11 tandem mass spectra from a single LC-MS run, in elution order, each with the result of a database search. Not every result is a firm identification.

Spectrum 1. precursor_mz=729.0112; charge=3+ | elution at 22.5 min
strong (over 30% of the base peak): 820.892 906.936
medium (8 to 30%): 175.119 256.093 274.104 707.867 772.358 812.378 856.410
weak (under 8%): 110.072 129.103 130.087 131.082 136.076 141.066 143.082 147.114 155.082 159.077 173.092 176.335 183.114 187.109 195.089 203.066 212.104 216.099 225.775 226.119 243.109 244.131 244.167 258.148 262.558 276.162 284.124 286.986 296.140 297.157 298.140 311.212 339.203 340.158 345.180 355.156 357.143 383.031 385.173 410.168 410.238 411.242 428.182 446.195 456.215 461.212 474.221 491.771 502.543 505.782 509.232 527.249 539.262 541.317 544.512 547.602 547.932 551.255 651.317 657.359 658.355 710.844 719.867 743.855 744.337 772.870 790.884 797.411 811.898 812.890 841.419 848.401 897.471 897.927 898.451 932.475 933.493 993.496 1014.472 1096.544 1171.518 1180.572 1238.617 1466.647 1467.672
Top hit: ASDVTAPGGGALSGGSRPGEGGGDR 0.99
Error: -1.7 ppm
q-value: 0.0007
Assignments: a2 131.08; b2-H2O 141.07; internal-PG 155.08; b2 159.08; internal-TA 173.09; y1 175.12; internal-SD 203.07; internal-PGG 212.10; internal-APG 226.12; internal-GGGA 243.11; b3-H2O 256.09; internal-LSG 258.15; b3 274.10; internal-PGE 284.12; b5-H2O 456.22; y5 461.21; b5 474.22; b6-H2O 527.25; y12++ 551.26; y14++ 651.32; y17++ 743.86; y18++ 772.36; y19-NH3++ 812.38; y19++ 820.89; y20++ 856.41; y21-H2O++ 897.93; y21++ 906.94; y13-NH3 1171.52; b15-H2O 1180.57

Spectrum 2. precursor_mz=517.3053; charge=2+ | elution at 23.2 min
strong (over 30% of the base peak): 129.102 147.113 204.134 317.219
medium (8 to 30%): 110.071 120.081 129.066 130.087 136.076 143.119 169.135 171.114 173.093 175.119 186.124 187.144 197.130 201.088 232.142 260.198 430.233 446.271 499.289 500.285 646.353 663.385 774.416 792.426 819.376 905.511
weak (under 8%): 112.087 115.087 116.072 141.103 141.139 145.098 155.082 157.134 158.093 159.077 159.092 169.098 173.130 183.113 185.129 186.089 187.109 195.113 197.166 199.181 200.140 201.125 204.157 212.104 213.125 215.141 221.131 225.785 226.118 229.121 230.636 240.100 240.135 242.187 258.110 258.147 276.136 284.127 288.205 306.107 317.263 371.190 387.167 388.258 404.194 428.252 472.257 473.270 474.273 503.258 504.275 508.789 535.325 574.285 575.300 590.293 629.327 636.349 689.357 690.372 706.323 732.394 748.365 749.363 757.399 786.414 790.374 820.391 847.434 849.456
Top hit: KLEQFQLK 0.99
Error: -0.7 ppm
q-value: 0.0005
Assignments: Imm-F 120.08; y1-H2O 129.10; y1-NH3 130.09; y1 147.11; b2 242.19; y2 260.20; internal-LEQ 371.19; y3 388.26; internal-QFQ 404.19; b4 499.29; p-NH3++ 508.79; y4 535.33; b5-NH3 629.33; b5 646.35; y5 663.39; b6 774.42; y6 792.43; y7 905.51

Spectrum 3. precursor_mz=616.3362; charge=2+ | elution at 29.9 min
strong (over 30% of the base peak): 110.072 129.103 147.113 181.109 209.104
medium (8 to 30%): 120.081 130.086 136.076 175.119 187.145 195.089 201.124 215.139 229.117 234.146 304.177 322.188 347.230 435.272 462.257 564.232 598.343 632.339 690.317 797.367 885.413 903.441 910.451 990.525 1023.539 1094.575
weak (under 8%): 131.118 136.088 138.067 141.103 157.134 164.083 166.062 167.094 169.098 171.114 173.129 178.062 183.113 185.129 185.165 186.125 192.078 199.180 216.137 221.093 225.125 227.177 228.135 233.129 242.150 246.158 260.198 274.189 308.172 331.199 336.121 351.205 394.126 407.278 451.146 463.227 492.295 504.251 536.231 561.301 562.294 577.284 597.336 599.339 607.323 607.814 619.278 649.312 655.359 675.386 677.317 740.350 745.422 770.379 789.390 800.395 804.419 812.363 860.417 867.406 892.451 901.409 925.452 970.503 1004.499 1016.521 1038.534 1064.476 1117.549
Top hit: LQSVELVGSGSR 0.90
Error: +0.8 ppm
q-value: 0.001
Assignments: y1 175.12; b2-NH3 225.13; b2 242.15; y5 463.23; y6 562.29; p-H2O++ 607.32; y7 675.39; y8 804.42; y10 990.53
Likely also present: IDEQLASVEAR (2+, m/z 615.82): b2 229.12; y2 246.16; y5 561.30; y6 632.34; y7 745.42; y10 1117.55

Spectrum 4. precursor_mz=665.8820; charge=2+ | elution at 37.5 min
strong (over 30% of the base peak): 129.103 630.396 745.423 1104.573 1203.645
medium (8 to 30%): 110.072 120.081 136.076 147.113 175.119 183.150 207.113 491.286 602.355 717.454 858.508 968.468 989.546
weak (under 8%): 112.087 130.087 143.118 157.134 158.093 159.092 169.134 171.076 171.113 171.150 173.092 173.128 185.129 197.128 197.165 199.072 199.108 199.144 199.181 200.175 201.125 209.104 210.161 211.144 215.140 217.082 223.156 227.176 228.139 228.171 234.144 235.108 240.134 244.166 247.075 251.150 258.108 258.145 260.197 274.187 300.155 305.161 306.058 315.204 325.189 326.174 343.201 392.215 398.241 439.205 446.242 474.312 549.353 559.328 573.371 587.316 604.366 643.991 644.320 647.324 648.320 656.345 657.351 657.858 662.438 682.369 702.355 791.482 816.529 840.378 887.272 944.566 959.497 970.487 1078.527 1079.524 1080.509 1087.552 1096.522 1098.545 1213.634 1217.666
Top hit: IGSEQVLIVGTSK 0.90
Error: -0.7 ppm
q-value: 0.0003
Assignments: y1-H2O 129.10; y1-NH3 130.09; a2 143.12; y1 147.11; b2 171.11; y2 234.14; b3-H2O 240.13; b3 258.15; y4 392.22; y5 491.29; y6 604.37; y7 717.45; y8 816.53; y9 944.57; y12 1217.67
Likely also present: KVDMLDGVTVVR (2+, m/z 666.37): y1 175.12; b2 228.17; y2 274.19; y5 573.37; y6 630.40; b6 702.36; y7 745.42; y8 858.51; y9 989.55; y10 1104.57; y11 1203.65

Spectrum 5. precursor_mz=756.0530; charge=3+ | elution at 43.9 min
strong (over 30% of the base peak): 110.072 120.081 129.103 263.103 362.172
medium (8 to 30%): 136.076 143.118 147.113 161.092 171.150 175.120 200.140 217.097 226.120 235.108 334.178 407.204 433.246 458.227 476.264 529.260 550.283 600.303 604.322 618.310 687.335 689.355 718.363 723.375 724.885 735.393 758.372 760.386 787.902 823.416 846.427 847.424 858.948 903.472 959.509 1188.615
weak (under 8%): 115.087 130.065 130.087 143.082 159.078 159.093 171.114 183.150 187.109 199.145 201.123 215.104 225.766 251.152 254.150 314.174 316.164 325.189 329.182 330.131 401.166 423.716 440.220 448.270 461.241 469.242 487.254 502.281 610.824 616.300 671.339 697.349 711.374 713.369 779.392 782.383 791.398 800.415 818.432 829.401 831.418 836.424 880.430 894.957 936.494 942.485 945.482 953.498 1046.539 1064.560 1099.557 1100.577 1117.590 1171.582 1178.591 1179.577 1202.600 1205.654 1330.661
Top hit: FDVVPQHIQNQLSAAKEEAAA 0.99
Error: -0.8 ppm
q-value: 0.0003
Assignments: Imm-H 110.07; Imm-F 120.08; y2-H2O 143.08; internal-SA 159.08; y2 161.09; internal-VV-CO 171.15; internal-DV-CO 187.11; internal-VV 199.15; internal-AK 200.14; internal-LS 201.12; internal-DV 215.10; internal-PQ 226.12; a2 235.11; internal-HI 251.15; b2 263.10; internal-DVV 314.17; internal-VPQ 325.19; internal-QLS 329.18; internal-EEA 330.13; a3 334.18; b3 362.17; internal-EEAA 401.17; a4 433.25; internal-AKEE 458.23; b4 461.24; internal-PQHI 476.26; y6-H2O 600.30; internal-PQHIQ 604.32; y6 618.31; y7-H2O 671.34; y7 689.36; y14-H2O++ 713.37; internal-PQHIQN 718.36; y8 760.39; y15-NH3++ 782.38; b7 823.42; y9-H2O 829.40; y16-NH3++ 846.43; y9 847.42; y17-NH3++ 894.96; y17++ 903.47; b8 936.49; y10-H2O 942.49; b17++ 953.50; b9-H2O 1046.54; b9 1064.56; b10 1178.59; y12 1202.60; y13 1330.66

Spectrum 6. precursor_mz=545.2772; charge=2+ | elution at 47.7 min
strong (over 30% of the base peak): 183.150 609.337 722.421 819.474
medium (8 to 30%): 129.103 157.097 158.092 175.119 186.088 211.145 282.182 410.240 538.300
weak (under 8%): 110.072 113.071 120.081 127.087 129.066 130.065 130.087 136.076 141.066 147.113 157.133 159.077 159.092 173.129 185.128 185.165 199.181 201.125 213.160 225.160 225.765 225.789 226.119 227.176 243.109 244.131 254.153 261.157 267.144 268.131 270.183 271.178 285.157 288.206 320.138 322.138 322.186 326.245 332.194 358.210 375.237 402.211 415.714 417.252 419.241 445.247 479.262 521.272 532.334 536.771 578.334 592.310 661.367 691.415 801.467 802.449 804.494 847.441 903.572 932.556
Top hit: AGNWELPFR 0.90
Error: -0.4 ppm
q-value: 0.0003
Assignments: Imm-F 120.08; b2 129.07; y1-NH3 158.09; Imm-W 159.09; y1 175.12; b3 243.11; y2 322.19; y3-NH3 402.21; y6-NH3++ 415.71; y3 419.24; p-NH3++ 536.77; y5 661.37; y6 847.44
Likely also present: NAVLLVFANK (2+, m/z 544.83): y1 147.11; b2 186.09; y2 261.16; b3 285.16; y3 332.19; y4 479.26; y5 578.33; y6 691.42; y7 804.49; y8 903.57

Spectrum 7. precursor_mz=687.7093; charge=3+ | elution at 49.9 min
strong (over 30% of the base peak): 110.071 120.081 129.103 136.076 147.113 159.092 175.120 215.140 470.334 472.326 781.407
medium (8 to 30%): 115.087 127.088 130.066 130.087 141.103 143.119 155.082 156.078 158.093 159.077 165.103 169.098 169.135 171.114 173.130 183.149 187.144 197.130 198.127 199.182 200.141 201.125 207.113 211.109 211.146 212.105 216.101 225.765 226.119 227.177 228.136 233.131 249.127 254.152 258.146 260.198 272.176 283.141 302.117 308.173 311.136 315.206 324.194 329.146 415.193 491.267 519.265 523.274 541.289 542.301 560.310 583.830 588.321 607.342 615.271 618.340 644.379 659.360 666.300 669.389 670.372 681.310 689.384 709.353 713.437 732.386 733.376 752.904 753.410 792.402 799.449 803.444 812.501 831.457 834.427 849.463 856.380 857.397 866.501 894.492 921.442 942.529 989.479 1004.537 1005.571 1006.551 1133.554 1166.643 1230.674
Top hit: VHAPNVNVPQSSDFVPLLK 0.98
Error: +0.3 ppm
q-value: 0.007
Assignments: Imm-H 110.07; Imm-F 120.08; y1-H2O 129.10; y1-NH3 130.09; y1 147.11; y3++ 187.14; y2 260.20; internal-APN 283.14; b3 308.17; y4 470.33; b5 519.27; b6 618.34; b7 732.39; b8 831.46; y9 1005.57; y11 1230.67

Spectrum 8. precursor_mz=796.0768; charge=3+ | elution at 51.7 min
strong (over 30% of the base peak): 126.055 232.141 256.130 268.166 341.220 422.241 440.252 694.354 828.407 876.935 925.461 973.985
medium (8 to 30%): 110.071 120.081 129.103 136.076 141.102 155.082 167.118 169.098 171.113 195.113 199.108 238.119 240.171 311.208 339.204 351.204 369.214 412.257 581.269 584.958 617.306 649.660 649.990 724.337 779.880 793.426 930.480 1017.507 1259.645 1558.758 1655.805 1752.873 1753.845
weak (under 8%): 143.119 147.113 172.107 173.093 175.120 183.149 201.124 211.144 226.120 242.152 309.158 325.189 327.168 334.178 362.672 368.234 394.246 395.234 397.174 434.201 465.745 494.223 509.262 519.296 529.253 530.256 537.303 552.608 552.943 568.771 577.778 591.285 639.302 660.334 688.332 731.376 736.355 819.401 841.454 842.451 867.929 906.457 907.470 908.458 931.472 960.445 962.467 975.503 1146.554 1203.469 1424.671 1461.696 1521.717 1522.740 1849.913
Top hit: TPGLAPPPPPSDLESHVLFSDGR 0.99
Error: +5.1 ppm
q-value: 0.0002
Assignments: Imm-H 110.07; Imm-F 120.08; internal-AP-CO 141.10; internal-PG 155.08; internal-PP-CO 167.12; internal-AP 169.10; a2 171.11; y1 175.12; internal-PP 195.11; b2 199.11; y2 232.14; b3-H2O 238.12; internal-GLA 242.15; b3 256.13; internal-PGL 268.17; internal-PGLA 339.20; a4 341.22; b4-H2O 351.20; b4 369.21; internal-PPSD 397.17; a5 412.26; b5-H2O 422.24; y4 434.20; b5 440.25; y8++ 465.75; internal-PPPSD 494.22; y9++ 509.26; b6-H2O 519.30; b6 537.30; y5 581.27; internal-PPSDLE 639.30; y6 694.35; y14++ 779.88; y7 793.43; y15-H2O++ 819.40; y15++ 828.41; y16-H2O++ 867.93; y16++ 876.94; y17++ 925.46; y8 930.48; y18++ 973.99; y9 1017.51; y10 1146.55; y11 1259.65; y13 1461.70; y14 1558.76; y15 1655.81; y16 1752.87; y17 1849.91

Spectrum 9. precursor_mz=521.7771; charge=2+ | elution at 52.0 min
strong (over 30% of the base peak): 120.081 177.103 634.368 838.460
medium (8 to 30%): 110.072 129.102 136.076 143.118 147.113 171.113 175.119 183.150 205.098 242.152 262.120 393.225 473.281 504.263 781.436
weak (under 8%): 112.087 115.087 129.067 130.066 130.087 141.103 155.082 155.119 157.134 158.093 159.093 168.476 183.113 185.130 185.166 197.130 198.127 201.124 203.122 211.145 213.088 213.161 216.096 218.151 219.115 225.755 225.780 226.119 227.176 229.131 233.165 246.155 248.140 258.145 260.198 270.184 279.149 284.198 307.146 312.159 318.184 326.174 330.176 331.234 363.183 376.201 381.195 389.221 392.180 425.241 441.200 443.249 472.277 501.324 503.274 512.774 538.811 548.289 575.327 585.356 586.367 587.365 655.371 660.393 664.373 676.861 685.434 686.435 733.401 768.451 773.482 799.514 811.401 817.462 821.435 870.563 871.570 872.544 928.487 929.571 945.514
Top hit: GFGFIQFAR 0.99
Error: +0.0 ppm
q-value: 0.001
Assignments: Imm-R-NH3 112.09; Imm-F 120.08; y1-NH3 158.09; y1 175.12; a2 177.10; b2 205.10; internal-FA 219.12; y2-NH3 229.13; internal-IQ 242.15; y2 246.16; b3 262.12; internal-GFI 318.18; y3-NH3 376.20; internal-FIQ 389.22; y3 393.23; y4-H2O 503.27; b5-H2O 504.26; p-H2O++ 512.77; y5 634.37; y6 781.44; y7-NH3 821.44; y7 838.46

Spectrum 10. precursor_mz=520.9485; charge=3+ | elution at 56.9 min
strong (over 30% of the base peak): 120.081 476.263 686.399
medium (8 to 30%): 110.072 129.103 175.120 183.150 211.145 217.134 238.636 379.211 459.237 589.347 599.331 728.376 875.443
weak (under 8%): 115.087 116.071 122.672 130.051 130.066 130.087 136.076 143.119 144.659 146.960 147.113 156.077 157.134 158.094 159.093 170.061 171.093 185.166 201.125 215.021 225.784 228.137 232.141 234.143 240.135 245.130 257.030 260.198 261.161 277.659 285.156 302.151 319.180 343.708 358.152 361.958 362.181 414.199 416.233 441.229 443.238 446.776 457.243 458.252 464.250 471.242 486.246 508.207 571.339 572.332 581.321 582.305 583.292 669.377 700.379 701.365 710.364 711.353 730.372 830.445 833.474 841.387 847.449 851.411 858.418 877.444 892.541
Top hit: KWGNIEFPLPFGR 0.65; alternatively KWGNLEFPLPFGR 0.35
Assignments (best match): Imm-F 120.08; b2++ 158.09; Imm-W 159.09; y1 175.12; internal-PL-CO 183.15; internal-PL 211.15; internal-FP-CO 217.13; y2 232.14; y4++ 238.64; internal-FP 245.13; internal-GNI 285.16; internal-PFG 302.15; y6++ 343.71; internal-WGN 358.15; y3-NH3 362.18; y3 379.21; internal-GNIE 414.20; y4-H2O 458.25; y4-NH3 459.24; y4 476.26; b4 486.25; a5 571.34; b5-H2O 581.32; b5-NH3 582.31; y5 589.35; b5 599.33; y6-NH3 669.38; y6 686.40; a6 700.38; b6-H2O 710.36; b6-NH3 711.35; b6 728.38; y7 833.47; a7 847.45; b7-NH3 858.42; b7 875.44

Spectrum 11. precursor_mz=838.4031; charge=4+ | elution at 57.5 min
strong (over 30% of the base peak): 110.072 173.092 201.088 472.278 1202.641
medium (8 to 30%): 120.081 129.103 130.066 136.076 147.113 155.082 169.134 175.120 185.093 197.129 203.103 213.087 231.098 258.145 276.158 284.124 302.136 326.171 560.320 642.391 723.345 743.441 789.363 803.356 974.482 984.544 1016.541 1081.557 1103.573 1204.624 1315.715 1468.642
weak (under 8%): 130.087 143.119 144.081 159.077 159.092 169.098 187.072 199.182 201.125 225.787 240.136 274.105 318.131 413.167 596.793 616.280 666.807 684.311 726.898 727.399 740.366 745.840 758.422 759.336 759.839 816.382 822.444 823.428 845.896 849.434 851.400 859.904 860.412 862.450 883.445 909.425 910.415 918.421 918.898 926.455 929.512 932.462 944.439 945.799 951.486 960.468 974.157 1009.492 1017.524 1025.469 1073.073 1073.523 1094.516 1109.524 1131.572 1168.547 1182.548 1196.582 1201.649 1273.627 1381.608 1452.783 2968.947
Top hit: AETESGETGPMVHESDIQHIVSSWTGIPVEK 0.99
Error: +1.8 ppm
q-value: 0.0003
Assignments: Imm-H 110.07; y1-H2O 129.10; y2-NH3++ 130.07; y1-NH3 130.09; y1 147.11; internal-GP 155.08; internal-TG 159.08; Imm-W 159.09; internal-PV-CO 169.13; a2 173.09; internal-GE 187.07; internal-PV 197.13; b2 201.09; internal-ET-CO 203.10; internal-ET-H2O 213.09; internal-ET 231.10; y2-H2O 258.15; internal-ESG 274.11; y2 276.16; b3-H2O 284.12; b3 302.14; internal-TES 318.13; internal-PVE 326.17; b4-H2O 413.17; y4 472.28; y6 642.39; y13++ 726.90; y13++ iso1 727.40; y7 743.44; y23+++ 849.43; y8 929.51; y27+++ 974.16; y9 1016.54; y19++ 1081.56; y10 1103.57; y21++ 1196.58; y11 1202.64; y23++ 1273.63; y12 1315.72; y13 1452.78

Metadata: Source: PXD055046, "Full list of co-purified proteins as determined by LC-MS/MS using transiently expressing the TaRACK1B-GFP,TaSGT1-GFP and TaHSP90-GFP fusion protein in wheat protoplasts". Sample source (organism): Triticum aestivum. The sample: material: protoplasts; genotype: transient expression of TaSGT1-GFP; treatment: bait TaSGT1-GFP; time: 16 h after transfection; extract: immunoprecipitation eluate. The enzyme used for digestion was trypsin. Peptides were fragmented with HCD.